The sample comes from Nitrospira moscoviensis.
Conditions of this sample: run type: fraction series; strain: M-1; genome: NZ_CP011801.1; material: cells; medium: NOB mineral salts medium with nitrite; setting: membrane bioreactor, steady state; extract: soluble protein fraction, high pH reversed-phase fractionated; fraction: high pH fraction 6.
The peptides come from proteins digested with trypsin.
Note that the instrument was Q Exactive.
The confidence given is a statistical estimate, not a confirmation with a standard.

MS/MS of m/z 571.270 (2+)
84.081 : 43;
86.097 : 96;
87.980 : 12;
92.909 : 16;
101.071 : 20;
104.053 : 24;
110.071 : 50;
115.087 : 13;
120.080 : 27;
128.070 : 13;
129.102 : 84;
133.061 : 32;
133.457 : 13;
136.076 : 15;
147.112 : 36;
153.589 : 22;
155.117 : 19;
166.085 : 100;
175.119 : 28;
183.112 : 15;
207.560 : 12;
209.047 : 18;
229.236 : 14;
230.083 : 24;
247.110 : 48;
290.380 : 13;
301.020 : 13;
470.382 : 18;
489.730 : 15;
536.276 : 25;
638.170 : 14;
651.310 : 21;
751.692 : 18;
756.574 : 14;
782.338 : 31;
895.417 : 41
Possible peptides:
1. VM[Oxidation]IMDGGAGFK - 99%
Modified residues: oxidation on M2; Molecular formula: C49H80N12O15S2; Calculated monoisotopic mass: 1140.5308 Da; Share of listed intensity explained: 48%; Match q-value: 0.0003; Organism: Nitrospira moscoviensis; Precursor neutral mass: 1140.525 Da
Assigned peaks: Imm-L/I 86.097, y1-H2O 129.102, b2 247.110, Imm-K-NH3 84.081, y9 895.417, y1 147.112, y8 782.338, Imm-F 120.080, y6 536.276, Imm-M 104.053, y7 651.310, b2-CH4SO 183.112